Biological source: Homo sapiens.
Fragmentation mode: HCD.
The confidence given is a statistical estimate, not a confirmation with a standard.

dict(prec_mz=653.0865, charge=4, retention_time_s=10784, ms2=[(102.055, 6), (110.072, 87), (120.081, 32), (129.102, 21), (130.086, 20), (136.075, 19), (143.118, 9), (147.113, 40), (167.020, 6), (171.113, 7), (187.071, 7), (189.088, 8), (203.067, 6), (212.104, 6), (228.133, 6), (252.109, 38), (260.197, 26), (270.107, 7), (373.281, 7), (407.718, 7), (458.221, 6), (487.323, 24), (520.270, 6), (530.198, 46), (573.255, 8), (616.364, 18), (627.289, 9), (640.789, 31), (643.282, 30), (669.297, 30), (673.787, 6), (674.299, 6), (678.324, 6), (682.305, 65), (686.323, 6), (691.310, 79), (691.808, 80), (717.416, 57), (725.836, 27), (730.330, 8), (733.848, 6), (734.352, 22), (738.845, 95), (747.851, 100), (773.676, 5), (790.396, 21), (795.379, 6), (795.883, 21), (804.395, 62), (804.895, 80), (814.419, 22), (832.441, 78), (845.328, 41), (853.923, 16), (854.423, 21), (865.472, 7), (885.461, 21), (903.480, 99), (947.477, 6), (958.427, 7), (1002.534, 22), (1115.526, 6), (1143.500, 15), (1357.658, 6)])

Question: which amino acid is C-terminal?
Residue: lysine (K).

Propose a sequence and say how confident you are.
HNYDISDLGQHTLIVADTENLLK
Confidence: very high

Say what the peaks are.
102.06: imm E
110.07: imm H
129.10: y1-H2O
130.09: y1-NH3
136.08: imm Y
143.12: internal LG-CO
147.11: y1
171.11: internal LG
187.07: internal AD
203.07: internal SD
228.13: internal NL
252.11: b2
260.20: y2
373.28: y3
407.72: y7-H2O 2+
458.22: internal TENL
487.32: y4
530.20: b4
616.36: y5
640.79: b11 2+
643.28: b5
682.31: b12-H2O 2+
691.31: b12 2+
691.81: b12 2+ M+1
717.42: y6
738.85: b13-H2O 2+
747.85: b13 2+
795.88: b14-NH3 2+
804.40: b14 2+
804.90: b14 2+ M+1
832.44: y7
853.92: b15 2+
854.42: b15 2+ M+1
885.46: y8-H2O
903.48: y8
958.43: b8
1143.50: b10

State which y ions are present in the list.
y1, y2, y3, y4, y5, y6, y7 and y8.

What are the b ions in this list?
b2, b4, b5, b8, b10, b11, b12, b13, b14 and b15.